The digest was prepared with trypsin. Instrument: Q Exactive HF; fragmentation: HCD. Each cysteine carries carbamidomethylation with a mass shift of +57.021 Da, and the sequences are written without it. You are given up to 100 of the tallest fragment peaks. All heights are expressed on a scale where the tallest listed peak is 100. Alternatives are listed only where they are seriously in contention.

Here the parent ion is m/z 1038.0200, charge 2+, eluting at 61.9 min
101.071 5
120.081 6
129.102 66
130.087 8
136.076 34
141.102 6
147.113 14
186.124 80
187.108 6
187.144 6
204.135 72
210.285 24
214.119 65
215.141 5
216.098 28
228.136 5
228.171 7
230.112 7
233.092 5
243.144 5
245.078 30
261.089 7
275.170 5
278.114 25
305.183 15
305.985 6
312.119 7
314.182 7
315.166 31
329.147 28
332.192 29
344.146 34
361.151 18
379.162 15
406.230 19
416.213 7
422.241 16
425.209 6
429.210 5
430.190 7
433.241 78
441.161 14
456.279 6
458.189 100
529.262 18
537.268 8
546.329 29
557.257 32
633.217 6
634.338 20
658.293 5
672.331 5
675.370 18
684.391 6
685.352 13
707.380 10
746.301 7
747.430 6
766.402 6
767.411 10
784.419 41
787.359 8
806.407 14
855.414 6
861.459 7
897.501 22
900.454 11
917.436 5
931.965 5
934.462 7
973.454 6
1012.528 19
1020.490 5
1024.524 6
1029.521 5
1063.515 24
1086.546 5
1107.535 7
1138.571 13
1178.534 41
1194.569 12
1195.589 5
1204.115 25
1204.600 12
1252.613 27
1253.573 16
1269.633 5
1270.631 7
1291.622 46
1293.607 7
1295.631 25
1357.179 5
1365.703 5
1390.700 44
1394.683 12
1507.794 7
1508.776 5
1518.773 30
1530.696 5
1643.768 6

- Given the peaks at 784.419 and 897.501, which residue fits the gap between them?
  Gap of 113.082 observed, consistent with residue mass 113.084 for leucine or isoleucine (L/I).

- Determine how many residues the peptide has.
  The peptide has 18 residues.

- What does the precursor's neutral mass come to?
  2074.025 Da, which is the difference m/z − 1.00728 multiplied by 2.

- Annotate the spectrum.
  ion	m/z
Imm-Q	101.071
y1-H2O	129.102
y1-NH3	130.087
y1	147.113
a2	186.124
y2-NH3	187.108
IT-CO internal	187.144
y2	204.135
b2	214.119
IT internal	215.141
VK internal	228.171
TQ internal	230.112
DE internal	245.078
ME internal	261.089
b3-NH3	312.119
y3-H2O	314.182
y3-NH3	315.166
b3	329.147
y3	332.192
VDE internal	344.146
y4-NH3	416.213
y4	433.241
b4-NH3	441.161
EVKV internal	456.279
b4	458.189
a5	529.262
y5	546.329
b5	557.257
y6	675.370
b6	685.352
b7-H2O	766.402
b7	784.419
y7	806.407
b8	897.501
y8-NH3	917.436
y8	934.462
b9	1012.528
prec-NH3 2+	1029.521
y9	1063.515
y10	1178.534
b11-NH3	1252.613
b11	1269.633
b11 isotope	1270.631
y11	1291.622
y12	1390.700
y13	1518.773

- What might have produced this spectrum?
  NVDEVKVIDEQMEITQGK
How sure: very strong

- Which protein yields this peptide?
  Peptidase, M16 family (CD630_26610, Q182Z5), residues 240 to 257.

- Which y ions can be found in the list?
  y1, y2, y3, y4, y5, y6, y7, y8, y9, y10, y11, y12 and y13.